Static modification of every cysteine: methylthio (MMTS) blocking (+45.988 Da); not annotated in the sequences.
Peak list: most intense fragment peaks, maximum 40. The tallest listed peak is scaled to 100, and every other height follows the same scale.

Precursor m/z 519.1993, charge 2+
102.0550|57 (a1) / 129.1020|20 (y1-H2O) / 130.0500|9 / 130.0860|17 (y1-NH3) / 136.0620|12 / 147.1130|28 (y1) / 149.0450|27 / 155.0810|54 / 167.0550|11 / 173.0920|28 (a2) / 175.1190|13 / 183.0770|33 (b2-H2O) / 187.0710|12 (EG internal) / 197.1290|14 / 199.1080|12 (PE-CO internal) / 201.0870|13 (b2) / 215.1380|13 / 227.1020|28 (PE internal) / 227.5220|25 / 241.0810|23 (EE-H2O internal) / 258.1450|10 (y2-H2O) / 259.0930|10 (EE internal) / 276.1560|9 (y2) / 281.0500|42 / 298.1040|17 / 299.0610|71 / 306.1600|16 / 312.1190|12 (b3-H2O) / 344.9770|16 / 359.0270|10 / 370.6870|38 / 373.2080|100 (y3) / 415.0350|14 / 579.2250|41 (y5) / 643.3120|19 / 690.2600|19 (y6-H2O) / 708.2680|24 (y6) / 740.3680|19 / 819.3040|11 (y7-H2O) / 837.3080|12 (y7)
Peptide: EAEEGCPEK (99%)
Modifications: only the fixed ones
Molecular formula: C40H64N10O18S2
Theoretical neutral mass: 1036.3841 Da
Error: -0.1 ppm
Matched intensity: 54%
Protein: 17S U2 SnRNP complex component HTATSF1 (HTATSF1, O43719)
Location: 457-465
Precursor neutral mass: 1036.384 Da

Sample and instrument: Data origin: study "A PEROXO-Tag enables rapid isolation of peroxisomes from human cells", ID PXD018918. Species: Homo sapiens. Recorded for this sample: strain: HEK293T; material: whole-cell lysate; extract: none (whole-cell digest); pool: Control-PEROXO and HA-PEROXO cells combined, high pH fractionated. Digestion of the proteins employed trypsin. Tandem mass spectra were obtained on Q Exactive HF-X.